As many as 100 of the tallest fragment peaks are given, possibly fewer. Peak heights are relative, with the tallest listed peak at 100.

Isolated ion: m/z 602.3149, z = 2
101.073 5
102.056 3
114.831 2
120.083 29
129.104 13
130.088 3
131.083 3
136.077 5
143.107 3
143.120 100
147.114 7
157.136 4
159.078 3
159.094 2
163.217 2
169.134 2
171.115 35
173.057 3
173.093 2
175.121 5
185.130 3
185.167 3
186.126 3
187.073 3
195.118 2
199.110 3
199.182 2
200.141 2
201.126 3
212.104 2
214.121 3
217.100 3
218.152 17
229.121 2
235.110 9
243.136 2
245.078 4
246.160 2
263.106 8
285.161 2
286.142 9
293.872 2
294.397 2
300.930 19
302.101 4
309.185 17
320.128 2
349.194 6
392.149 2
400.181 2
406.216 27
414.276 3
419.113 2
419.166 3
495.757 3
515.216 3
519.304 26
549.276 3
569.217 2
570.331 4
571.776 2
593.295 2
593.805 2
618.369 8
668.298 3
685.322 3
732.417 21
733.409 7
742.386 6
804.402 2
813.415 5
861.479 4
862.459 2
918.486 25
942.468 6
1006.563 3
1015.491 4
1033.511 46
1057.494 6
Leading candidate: GLDGENVLGMAK
Chance of being right: 0.99
Monoisotopic mass: 1202.5965 Da | Matched intensity: 64% | Backbone bonds with an ion: 9 of 11 | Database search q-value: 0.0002 | Organism: Carnobacterium maltaromaticum | Precursor neutral mass: 1202.615 Da | Order not shown by the fragments: G1-L2, G4-E5
Identified fragments: 143.12 [a2], 1033.51 [y10], 171.12 [b2], 406.22 [y4], 519.30 [y5], 918.49 [y9], 732.42 [y7], 218.15 [y2], 129.10 [y1-H2O], 286.14 [b3], 618.37 [y6], 147.11 [y1], 349.19 [y3], 1015.49 [y10-H2O], 302.10 [int DGE], 668.30 [b7-NH3], 159.08 [int GE-CO], 102.06 [imm E], 130.09 [y1-NH3], 173.06 [int DG], 685.32 [b7], 214.12 [int NV], 201.13 [y2-NH3], 186.13 [int NV-CO], 187.07 [int GE], 593.81 [p-NH3^2], 200.14 [y2-H2O], 229.12 [int LD], 569.22 [b6-NH3]

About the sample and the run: The sample: material: bacterial cells; medium: meat simulation medium; time: exponential growth phase. enzyme=trypsin. The mass spectrometer used was Q Exactive HF-X, with HCD as the fragmentation method.